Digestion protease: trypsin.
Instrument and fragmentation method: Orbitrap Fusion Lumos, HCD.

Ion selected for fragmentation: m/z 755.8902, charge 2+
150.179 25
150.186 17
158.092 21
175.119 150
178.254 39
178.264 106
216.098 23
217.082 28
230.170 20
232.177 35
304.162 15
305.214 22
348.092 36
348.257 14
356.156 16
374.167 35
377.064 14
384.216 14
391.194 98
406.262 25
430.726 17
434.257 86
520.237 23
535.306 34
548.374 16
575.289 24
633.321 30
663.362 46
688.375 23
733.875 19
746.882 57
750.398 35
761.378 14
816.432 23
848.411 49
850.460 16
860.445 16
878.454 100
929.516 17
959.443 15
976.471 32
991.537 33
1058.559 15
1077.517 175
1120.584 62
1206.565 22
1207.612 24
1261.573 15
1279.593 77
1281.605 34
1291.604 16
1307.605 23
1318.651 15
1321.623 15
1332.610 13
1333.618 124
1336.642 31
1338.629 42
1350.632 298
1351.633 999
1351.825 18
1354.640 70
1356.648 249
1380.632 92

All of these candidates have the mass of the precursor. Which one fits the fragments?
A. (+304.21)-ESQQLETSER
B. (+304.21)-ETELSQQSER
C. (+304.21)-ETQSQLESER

C, peptide (+304.21)-ETQSQLESER.

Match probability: 99%
Fragment matches: y1 175.119, y2 304.162, y3 391.194, y4 520.237, y5 633.321, y6 761.378, y7 848.411, y8 976.471, y9 1077.517, b1 434.257, b2 535.306, b3 663.362, b4 750.398, b5 878.454, b6 991.537, b7 1120.584, b8 1207.612, y1-NH3 158.092, y3-NH3 374.167, y8-NH3 959.443, b5-H2O 860.445, b9-H2O 1318.651, a1 406.262, a5 850.460, prec-H2O++ 746.882, intact tag 305.214